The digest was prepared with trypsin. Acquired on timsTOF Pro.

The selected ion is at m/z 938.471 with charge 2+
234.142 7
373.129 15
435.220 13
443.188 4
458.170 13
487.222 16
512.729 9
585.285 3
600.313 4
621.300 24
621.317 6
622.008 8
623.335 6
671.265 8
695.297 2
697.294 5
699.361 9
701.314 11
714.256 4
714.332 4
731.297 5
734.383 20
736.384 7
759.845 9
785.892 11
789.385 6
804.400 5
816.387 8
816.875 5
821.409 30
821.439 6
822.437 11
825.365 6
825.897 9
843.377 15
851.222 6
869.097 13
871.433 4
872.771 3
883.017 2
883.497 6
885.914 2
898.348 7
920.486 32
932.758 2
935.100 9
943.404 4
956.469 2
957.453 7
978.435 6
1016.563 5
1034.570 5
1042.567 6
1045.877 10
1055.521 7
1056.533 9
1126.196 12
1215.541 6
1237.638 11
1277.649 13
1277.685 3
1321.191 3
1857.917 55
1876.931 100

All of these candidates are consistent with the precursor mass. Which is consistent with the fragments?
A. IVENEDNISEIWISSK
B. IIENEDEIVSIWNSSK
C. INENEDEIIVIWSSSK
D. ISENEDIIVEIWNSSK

Option B, IIENEDEIVSIWNSSK.

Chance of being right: 0.99
Fragment assignments: y8 at 920.49 | y7 at 821.41 | y5 at 621.30 | y6 at 734.38 | b7 at 843.38 | y4 at 435.22 | y11 at 1277.65 | b11-H2O at 1237.64 | b9+i at 1056.53 | y14-H2O(2+) at 816.39 | y2 at 234.14 | b9 at 1055.52 | b7-H2O at 825.37 | y7-NH3 at 804.40 | y14-NH3(2+) at 816.88 | b6-NH3 at 697.29 | b6 at 714.33 | b8 at 956.47